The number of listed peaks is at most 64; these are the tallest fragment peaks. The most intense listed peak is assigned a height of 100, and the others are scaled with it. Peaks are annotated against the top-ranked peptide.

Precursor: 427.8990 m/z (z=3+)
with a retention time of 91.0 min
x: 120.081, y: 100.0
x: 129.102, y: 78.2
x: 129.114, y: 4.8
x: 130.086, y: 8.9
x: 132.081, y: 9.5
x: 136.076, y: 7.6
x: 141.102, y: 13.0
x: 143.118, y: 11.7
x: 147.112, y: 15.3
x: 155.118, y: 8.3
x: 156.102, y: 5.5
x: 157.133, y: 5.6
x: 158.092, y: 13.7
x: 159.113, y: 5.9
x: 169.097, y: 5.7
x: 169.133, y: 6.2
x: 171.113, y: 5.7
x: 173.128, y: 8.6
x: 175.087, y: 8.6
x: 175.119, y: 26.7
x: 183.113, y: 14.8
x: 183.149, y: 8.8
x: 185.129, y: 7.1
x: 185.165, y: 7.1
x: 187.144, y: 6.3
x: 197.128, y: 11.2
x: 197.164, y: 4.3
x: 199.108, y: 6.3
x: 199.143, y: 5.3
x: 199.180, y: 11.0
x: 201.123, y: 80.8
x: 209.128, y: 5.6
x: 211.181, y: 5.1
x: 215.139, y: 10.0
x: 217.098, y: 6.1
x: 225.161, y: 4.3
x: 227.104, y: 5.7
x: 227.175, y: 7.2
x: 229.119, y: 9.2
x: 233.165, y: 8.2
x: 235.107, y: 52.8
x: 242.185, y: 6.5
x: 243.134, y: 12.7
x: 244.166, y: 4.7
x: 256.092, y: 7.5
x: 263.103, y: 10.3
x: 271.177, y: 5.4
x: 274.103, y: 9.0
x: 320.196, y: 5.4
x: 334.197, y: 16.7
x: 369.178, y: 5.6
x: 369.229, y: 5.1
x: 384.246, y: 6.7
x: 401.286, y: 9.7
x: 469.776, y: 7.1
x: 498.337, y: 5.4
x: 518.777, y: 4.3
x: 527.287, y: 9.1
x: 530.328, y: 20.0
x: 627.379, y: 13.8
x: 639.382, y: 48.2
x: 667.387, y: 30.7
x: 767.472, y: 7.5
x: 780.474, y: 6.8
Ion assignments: y(1) +R 175.119, y(3) +LL 401.286, y(4) +E 530.328, y(5) +H 667.387, y(5)^2+ 334.197, y(6) +L 780.474, y(8)^2+ +GT 469.776, y(9)^2+ +N[Deamidated] 527.287, b(2) +N[Deamidated]L 229.119, y(1)-NH3 158.092, y(2)-NH3 271.177, y(9)-NH3^2+ 518.777, a(2) 201.123, N[Deamidated]GT-H2O internal 256.092, N[Deamidated]GT internal 274.103, immonium R 129.114
Sequences that fit:
1. N[Deamidated]LN[Deamidated]GTLHELLR | good
Calculated monoisotopic mass: 1280.6725 Da
Share of listed intensity explained: 30%
Backbone bonds with an ion: 7 of 10
Source protein: Delta-1-pyrroline-5-carboxylate synthase (ALDH18A1, P54886)
Residues: 202-212
Neutral mass: 1280.675 Da

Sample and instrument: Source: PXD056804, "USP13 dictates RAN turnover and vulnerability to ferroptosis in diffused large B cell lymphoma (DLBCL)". Species: Homo sapiens. The sample: strain: HEK293T; material: cells; genotype: USP13 overexpression; medium: DMEM with 10% fetal bovine serum; time: 48 h after transfection. Digestion protease: trypsin. The spectra come from Q Exactive, and fragmentation was by HCD.